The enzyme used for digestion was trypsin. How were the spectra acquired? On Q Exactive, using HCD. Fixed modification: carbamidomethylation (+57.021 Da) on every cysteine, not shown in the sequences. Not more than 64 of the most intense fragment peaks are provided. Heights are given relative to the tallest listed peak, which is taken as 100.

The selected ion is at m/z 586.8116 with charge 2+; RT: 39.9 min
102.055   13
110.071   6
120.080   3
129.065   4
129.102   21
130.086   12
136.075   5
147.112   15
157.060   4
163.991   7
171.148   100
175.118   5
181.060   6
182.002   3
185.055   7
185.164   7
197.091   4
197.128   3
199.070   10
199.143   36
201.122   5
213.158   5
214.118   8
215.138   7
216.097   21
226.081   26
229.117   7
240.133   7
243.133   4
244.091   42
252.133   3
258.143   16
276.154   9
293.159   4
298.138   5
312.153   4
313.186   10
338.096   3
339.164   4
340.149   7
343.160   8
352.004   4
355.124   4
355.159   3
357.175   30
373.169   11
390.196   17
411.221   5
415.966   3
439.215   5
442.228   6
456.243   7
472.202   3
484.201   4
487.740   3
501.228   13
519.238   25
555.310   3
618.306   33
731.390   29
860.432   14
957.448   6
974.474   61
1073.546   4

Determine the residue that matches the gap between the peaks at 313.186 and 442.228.
The gap comes to 129.042. The residue that fits is glutamate (E), residue mass 129.043.

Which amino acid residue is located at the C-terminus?
Lysine, K.

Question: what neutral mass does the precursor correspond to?
1171.609 Da. Working: subtract the proton mass 1.00728 from the m/z, then multiply by 2.

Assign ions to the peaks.
y1 at 147.112 | y2 at 276.154 | y3 at 390.196 | y4 at 519.238 | y5 at 618.306 | y6 at 731.390 | y7 at 860.432 | y8 at 974.474 | y8++ at 487.740 | y9 at 1073.546 | b2 at 199.143 | b3 at 313.186 | b4 at 442.228 | b5 at 555.310 | y1-H2O at 129.102 | y1-NH3 at 130.086 | y2-H2O at 258.143 | y3-NH3 at 373.169 | y4-H2O at 501.228 | y8-NH3 at 957.448 | a2 at 171.148 | internal-LV-CO at 185.164 | internal-VE-CO at 201.122 | internal-LV at 213.158 | internal-VN at 214.118 | internal-EL-CO at 215.138 | internal-NE-CO at 216.097 | internal-NE-H2O at 226.081 | internal-VE at 229.117 | internal-EL at 243.133 | internal-NE at 244.091 | internal-NEL-H2O at 339.164 | internal-VNE at 343.160 | internal-NEL at 357.175 | internal-VNEL at 456.243 | internal-VENE at 472.202 | immonium E at 102.055

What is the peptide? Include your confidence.
VVNELVENEK
Match probability: 0.99